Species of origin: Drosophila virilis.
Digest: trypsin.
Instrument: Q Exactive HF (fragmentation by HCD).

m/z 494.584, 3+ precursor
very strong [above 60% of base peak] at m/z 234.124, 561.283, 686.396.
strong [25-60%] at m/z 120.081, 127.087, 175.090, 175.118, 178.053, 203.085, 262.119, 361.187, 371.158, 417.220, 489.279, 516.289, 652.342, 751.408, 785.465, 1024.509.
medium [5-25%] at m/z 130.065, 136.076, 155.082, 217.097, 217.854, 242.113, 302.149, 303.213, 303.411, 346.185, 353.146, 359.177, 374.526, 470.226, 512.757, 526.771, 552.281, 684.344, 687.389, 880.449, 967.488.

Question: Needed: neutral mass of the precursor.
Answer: Neutral mass = 3 × (m/z − 1.00728) = 1480.730 Da.

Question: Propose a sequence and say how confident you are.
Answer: NFVPGSEVYGEKR (very strong, 99%)

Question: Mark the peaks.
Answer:
- y1, 175.12
- y2, 303.21
- y4, 489.28
- y5, 652.34
- y6, 751.41
- y7, 880.45
- y8, 967.49
- y9, 1024.51
- y9^2, 512.76
- y10^2, 561.28
- y10^3, 374.53
- y12^2, 684.34
- b2, 262.12
- b3, 361.19
- y10-H2O^2, 552.28
- a2, 234.12
- internal PG-CO, 127.09
- internal PG, 155.08
- internal PGS, 242.11
- internal PGSE, 371.16
- internal PGSEV, 470.23
- F immonium, 120.08
- Y immonium, 136.08